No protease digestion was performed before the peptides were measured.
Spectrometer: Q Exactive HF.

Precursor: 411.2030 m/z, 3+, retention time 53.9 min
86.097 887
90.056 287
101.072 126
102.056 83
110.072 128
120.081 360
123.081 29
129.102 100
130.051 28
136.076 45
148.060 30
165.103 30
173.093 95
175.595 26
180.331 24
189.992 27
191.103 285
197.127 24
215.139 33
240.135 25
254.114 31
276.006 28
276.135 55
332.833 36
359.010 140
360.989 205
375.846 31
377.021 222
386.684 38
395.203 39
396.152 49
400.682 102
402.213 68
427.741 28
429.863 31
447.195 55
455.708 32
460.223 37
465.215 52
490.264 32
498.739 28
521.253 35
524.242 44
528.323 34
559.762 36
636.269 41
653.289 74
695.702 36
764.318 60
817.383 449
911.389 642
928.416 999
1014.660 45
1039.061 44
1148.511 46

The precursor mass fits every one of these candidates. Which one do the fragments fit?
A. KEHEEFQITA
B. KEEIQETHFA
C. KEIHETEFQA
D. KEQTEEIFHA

(A)

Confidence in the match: very strong, 99%
Peak identities: y1 +A 90.056, y2 +T 191.103, b3 +KEH 395.203, b4 +E 524.242, b5 +E 653.289, b6++ +F 400.682, b7 +Q 928.416, b8++ +I 521.253, y2-H2O 173.093, b2-H2O 240.135, b4-NH3++ 254.114, b5-NH3 636.269, b7-NH3 911.389, b7-H2O++ 455.708, internal IT-H2O 197.127, internal IT 215.139, internal FQ 276.135, internal EHE 396.152, internal FQIT 490.264, imm(L/I) 86.097, imm(Q) 101.072, imm(E) 102.056, imm(H) 110.072, imm(F) 120.081